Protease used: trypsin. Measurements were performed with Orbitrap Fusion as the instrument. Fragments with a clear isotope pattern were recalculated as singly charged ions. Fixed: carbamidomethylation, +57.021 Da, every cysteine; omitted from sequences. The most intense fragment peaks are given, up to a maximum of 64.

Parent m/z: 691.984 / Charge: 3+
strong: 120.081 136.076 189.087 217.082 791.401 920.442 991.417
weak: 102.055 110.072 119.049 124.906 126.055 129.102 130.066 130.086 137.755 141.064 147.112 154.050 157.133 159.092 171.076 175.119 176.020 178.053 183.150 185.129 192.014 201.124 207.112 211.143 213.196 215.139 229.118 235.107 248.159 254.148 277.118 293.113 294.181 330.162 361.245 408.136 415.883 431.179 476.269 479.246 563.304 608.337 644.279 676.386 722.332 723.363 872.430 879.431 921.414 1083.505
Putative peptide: GSAAHGYFEAYEDLSDLTK (high)
Modified residues: none
Chemical formula: C92H132N22O33
Matched intensity: 62%
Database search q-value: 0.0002
Residues whose order the peaks leave open: G1-Y7, F8-A10
Peak annotations:
  102.06 imm(E)
  110.07 imm(H)
  120.08 imm(F)
  129.10 y1-H2O
  130.09 y1-NH3
  136.08 imm(Y)
  147.11 y1
  201.12 internal LS
  207.11 internal AY-CO
  215.14 internal LT
  229.12 internal DL
  235.11 internal AY
  248.16 y2
  277.12 internal FE
  293.11 internal YE
  330.16 internal DLT
  361.25 y3
  408.14 internal YED
  476.27 y4
  563.30 y5
  644.28 b7
  676.39 y6
  791.40 y7
  920.44 y8
  921.41 y16-NH3 2+
  991.42 b10
  1083.51 y9